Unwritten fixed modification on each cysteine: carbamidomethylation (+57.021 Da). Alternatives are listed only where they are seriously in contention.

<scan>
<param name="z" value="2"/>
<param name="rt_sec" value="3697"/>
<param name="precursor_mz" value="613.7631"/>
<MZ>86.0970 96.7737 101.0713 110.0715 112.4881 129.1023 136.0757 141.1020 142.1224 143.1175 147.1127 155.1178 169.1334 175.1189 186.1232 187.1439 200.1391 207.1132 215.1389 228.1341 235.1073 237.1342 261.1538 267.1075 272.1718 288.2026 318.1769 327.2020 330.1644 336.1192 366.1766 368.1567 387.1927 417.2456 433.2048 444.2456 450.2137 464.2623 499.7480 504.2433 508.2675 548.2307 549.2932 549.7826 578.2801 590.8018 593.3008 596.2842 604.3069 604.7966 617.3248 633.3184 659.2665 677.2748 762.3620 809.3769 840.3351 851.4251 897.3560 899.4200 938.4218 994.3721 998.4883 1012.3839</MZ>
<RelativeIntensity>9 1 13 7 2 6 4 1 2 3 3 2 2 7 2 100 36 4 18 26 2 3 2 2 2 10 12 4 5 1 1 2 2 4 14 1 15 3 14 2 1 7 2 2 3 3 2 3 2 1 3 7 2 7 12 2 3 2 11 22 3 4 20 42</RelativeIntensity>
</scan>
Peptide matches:
- TIDGYEDN[+0.9840]GNK [almost certain, 99%]
Molecular formula: C50H75N13O23 | Calculated mass: 1225.5099 Da | Neutral mass: 1225.512 Da
Peak labels: 86.10: Imm-L/I, 129.10: y1-H2O, 136.08: Imm-Y, 147.11: y1, 187.14: a2, 215.14: b2, 261.15: y2, 318.18: y3, 330.16: b3, 336.12: int DGY, 433.20: y4, 548.23: y5, 659.27: y6-H2O, 677.27: y6, 840.34: y7, 897.36: y8, 994.37: y9-H2O, 1012.38: y9

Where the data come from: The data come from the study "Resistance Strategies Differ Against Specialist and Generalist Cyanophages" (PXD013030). The sample: organism: Synechococcus; treatment: cyanophage infection. Proteins were proteolysed with trypsin. The mass spectrometer used was Q Exactive, with HCD as the fragmentation method.